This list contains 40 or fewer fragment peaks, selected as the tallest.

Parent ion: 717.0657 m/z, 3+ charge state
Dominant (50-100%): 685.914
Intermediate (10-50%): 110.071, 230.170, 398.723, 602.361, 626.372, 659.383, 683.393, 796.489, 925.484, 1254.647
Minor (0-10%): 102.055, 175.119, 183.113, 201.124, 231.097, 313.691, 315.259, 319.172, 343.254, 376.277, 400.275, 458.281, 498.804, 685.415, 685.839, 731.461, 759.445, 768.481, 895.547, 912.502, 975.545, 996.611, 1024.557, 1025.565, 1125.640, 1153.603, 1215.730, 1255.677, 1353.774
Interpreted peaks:
y1 +R: 175.12
y3 +GS: 319.17
y6 +GIL: 602.36
y7 +G: 659.38
y8(2+) +H: 398.72
y9 +E: 925.48
y10 +V: 1024.56
y11 +E: 1153.60
y12 +T: 1254.65
b1 +[+229.1629]-I: 343.25
b2 +G: 400.28
b4 +PE: 626.37
b5 +G: 683.39
b7 +LV: 895.55
b9 +TE: 1125.64
a1: 315.26
int. VT-18: 183.11
int. VT: 201.12
int. TE: 231.10
immonium E: 102.06
immonium H: 110.07
intact tag: 230.17
y10 M+1: 1025.57
Leading candidate: [+229.1629]-IGPEGLVTEVEHGGILGSR 99%
Mods: a TMT 6/10/11-plex tag on the N-terminus | Formula: C91[13C]4H158N25[15N]O30 | Calculated mass: 2148.1742 Da | Mass error: +0.5 ppm | Bonds covered: 13 of 18 | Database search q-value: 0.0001 | Taxon: Rattus norvegicus | Order not fixed by the main ion series: P3-E4, L6-V7, G14-L16, G17-S18

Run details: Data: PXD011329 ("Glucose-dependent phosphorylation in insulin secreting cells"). The sample originates from Rattus norvegicus. Sample conditions: strain: INS-1E; material: cell lysate; medium: Krebs-Ringer bicarbonate HEPES buffer; multiplexed conditions: high glucose 16.7 mM and low glucose 2.5 mM at 5, 30 and 60 min. Digest: trypsin. For these measurements the instrument was LTQ Orbitrap Elite.